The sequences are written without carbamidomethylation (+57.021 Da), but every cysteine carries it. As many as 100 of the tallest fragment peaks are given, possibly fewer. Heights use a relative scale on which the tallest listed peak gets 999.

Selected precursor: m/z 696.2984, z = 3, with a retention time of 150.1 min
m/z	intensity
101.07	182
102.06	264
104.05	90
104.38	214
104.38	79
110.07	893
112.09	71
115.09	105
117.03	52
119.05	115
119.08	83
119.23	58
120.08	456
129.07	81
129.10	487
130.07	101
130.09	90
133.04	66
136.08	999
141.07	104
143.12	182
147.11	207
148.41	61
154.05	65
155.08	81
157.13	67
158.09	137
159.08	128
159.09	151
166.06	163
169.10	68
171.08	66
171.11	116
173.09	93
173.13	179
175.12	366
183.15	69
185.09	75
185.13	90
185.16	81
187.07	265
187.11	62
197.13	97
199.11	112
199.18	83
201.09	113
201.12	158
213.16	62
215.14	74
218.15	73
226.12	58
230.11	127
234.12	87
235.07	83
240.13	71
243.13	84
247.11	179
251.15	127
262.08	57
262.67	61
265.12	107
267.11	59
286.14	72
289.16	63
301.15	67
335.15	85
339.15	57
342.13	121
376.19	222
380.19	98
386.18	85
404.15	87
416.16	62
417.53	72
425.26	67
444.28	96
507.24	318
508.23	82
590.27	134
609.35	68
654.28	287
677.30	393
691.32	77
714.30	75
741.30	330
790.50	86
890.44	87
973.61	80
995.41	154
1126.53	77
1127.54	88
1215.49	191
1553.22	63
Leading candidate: EYEIHPEDYGLSM(+15.99)MSNR
Probability: 85%
Other possibilities: something unlisted, probability 15%
Mods: oxidation on M13 | Elemental formula: C88H131N23O32S2 | Error: -1.8 ppm | Explained intensity: 41% | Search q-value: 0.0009 | Protein: Anthranilate phosphoribosyltransferase (trpD, Q7WEK7) | Organism: Bordetella bronchiseptica
What each peak is: [(136.08, "Imm-Y"), (110.07, "Imm-H"), (677.30, "y6-CH4SO"), (175.12, "y1"), (741.30, "y6"), (507.24, "y4"), (654.28, "y5"), (102.06, "a1"), (376.19, "y3"), (1215.49, "b10-H2O"), (995.41, "b8-H2O"), (158.09, "y1-NH3"), (590.27, "y5-CH4SO"), (342.13, "int PED"), (265.12, "a2"), (380.19, "int EIH"), (104.05, "Imm-M"), (404.15, "b3-H2O"), (112.09, "Imm-R-NH3"), (289.16, "y2")]

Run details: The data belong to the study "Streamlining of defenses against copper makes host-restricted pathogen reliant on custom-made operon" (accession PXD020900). The sample is from Bordetella bronchiseptica. Recorded for this sample: material: cells; medium: Stainer-Scholte medium. Proteolysis: trypsin. MS instrument: Q Exactive.